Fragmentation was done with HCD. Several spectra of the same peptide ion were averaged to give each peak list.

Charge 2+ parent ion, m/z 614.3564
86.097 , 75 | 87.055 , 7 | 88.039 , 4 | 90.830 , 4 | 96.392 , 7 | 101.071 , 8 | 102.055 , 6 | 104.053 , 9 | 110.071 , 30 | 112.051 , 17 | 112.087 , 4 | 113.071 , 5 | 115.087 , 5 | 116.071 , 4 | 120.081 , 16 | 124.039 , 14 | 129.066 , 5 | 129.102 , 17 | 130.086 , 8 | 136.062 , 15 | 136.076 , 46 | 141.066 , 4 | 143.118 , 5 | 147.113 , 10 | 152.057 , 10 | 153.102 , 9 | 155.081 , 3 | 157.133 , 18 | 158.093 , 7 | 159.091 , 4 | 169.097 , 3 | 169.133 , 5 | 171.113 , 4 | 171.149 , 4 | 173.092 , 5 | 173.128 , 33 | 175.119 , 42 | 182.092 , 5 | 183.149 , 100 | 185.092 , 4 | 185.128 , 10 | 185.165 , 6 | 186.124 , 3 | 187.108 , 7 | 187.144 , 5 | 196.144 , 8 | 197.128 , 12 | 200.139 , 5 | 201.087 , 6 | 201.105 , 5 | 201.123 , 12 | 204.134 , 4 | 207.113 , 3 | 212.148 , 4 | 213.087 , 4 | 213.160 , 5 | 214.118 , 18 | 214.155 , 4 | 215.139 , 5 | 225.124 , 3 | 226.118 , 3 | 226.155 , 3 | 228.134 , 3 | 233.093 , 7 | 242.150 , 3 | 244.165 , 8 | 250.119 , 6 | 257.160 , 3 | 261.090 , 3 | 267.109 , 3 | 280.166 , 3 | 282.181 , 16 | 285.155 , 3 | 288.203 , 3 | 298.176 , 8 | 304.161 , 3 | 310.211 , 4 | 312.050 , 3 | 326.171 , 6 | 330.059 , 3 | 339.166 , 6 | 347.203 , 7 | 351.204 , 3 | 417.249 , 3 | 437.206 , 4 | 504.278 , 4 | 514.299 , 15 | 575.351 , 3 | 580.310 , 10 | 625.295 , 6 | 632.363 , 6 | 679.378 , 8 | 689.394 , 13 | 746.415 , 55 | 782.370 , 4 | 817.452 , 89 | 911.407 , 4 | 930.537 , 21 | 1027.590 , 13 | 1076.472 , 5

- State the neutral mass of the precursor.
  Using (m/z − 1.00728) × 2, the mass is 1226.698 Da.

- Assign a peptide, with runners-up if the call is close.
  SLPLAGGGSTLVR (confident)

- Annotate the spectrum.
  86.097 immonium L/I | 112.087 immonium R-NH3 | 158.093 y1-NH3+ | 173.128 a2+ | 175.119 y1+ | 201.123 b2+ | 242.150 LAG internal | 257.160 y2-NH3+ | 280.166 b3-H2O+ | 282.181 PLA internal | 298.176 b3+ | 514.299 y11++ | 575.351 y5+ | 689.394 y7+ | 746.415 y8+ | 817.452 y9+ | 930.537 y10+ | 1027.590 y11+

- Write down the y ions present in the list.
  y1, y5, y7, y8, y9, y10 and y11.

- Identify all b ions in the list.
  b2 and b3.

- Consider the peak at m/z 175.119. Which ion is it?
  Assignment for m/z 175.119: y1+, i.e. the last residue (R), charge 1+.